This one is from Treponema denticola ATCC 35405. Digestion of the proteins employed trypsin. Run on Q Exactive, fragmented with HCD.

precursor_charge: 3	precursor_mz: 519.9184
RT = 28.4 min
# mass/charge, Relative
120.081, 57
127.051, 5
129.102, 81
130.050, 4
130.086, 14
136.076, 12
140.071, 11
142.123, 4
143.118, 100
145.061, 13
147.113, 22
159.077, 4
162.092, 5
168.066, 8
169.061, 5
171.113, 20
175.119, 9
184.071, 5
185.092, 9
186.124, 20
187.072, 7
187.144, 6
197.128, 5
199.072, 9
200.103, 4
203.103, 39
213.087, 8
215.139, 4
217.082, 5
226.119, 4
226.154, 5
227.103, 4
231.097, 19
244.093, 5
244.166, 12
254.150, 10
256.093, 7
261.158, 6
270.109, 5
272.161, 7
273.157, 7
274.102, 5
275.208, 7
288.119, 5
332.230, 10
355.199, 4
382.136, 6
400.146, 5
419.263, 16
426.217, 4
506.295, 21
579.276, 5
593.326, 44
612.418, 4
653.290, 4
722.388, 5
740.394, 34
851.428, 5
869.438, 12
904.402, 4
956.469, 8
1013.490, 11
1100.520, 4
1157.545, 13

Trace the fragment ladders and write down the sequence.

At charge 3+, a precursor m/z of 519.9184 gives a neutral mass of 1556.733 Da.

y series | from C-terminus | start H2O + H+ (19.018):
y1 147.113: +128.095 = K
y2 275.208: +128.095 = K
y3 332.230: +57.022 = G
y4 419.263: +87.033 = S
y5 506.295: +87.032 = S
y6 593.326: +87.031 = S
y7 740.394: +147.068 = F
y8 869.438: +129.044 = E
y9 956.469: +87.031 = S
y10 1013.490: +57.021 = G
y11 1100.520: +87.030 = S
y12 1157.545: +57.025 = G
Going from the last y ion to the whole peptide (MH+): 400.20 = a gap, not read here

b ladder, read from the N-terminal end, beginning with a proton (1.007):
b2 171.113: +170.106 = a gap that fits A + V, or G + L/I (order open)
b3 272.161: +101.048 = T

Between the cleavages of b 272.161 and y 1157.545, by the precursor mass: 129.04 = E

The steps fix [170.106]TEGSGSEFSSSGKK, where a mass stands for residues that they leave open.

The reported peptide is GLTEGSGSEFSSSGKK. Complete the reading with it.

170.106 Da is GL, whose residues add up to 170.106.
The whole peptide comes to 1556.732 Da, against 1556.733 measured.

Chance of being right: 0.99
Assignments: 147.113 = y1 | 275.208 = y2 | 332.230 = y3 | 419.263 = y4 | 506.295 = y5 | 593.326 = y6 | 740.394 = y7 | 869.438 = y8 | 956.469 = y9 | 1013.490 = y10 | 1100.520 = y11 | 1157.545 = y12 | 579.276 = y12++ | 171.113 = b2 | 272.161 = b3 | 129.102 = y1-H2O | 130.086 = y1-NH3 | 722.388 = y7-H2O | 851.428 = y8-H2O | 426.217 = y8-H2O++ | 254.150 = b3-H2O | 143.118 = a2 | 244.166 = a3 | 127.051 = internal-GS-H2O | 145.061 = internal-GS | 159.077 = internal-EG-CO | 169.061 = internal-EG-H2O | 186.124 = internal-GK | 187.072 = internal-EG | 187.144 = internal-LT-CO | 197.128 = internal-LT-H2O | 199.072 = internal-SE-H2O | 203.103 = internal-TE-CO | 213.087 = internal-TE-H2O | 215.139 = internal-LT | 217.082 = internal-SE | 231.097 = internal-TE | 256.093 = internal-EGS-H2O | 270.109 = internal-TEG-H2O | 273.157 = internal-SGK | 274.102 = internal-EGS | 288.119 = internal-TEG | 120.081 = imm F